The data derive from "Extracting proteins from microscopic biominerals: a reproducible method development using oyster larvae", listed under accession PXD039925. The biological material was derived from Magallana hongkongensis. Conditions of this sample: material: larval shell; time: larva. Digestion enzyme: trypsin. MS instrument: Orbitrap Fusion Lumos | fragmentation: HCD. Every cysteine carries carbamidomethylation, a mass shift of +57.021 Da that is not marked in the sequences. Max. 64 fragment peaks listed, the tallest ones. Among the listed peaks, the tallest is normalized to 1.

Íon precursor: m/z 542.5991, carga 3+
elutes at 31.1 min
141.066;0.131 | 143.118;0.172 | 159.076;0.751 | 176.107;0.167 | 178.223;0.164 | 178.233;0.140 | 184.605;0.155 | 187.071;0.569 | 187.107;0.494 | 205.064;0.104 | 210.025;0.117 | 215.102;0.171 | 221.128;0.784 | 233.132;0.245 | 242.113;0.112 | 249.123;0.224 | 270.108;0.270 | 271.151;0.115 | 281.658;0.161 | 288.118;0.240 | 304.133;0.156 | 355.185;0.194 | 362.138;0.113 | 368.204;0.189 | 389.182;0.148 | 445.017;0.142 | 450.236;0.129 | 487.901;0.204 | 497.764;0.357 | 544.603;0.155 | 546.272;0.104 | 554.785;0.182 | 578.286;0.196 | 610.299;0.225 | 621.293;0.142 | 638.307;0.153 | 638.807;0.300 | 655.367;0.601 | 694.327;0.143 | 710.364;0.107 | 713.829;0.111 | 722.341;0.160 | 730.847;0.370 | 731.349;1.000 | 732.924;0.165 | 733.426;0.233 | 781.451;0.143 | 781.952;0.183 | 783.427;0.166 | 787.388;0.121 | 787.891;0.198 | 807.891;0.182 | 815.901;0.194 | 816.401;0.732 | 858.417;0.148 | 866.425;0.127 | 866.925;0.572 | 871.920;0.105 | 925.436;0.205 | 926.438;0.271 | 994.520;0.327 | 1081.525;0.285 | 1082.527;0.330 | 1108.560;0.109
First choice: DVM(ox)GVNPNQPHFVR
Estimated probability: 0.85
Modified residues: oxidation on M3
Calculated monoisotopic mass: 1624.7780 Da
Bond coverage: 6 of 13
Observed mass: 1624.775 Da
Fragment ions:
ion	m/z
a2	187.11
b2	215.10
b3	362.14
y8++	497.76
y9-NH3++	546.27
y9++	554.79
y5	655.37
y6	783.43
y8	994.52
y9	1108.56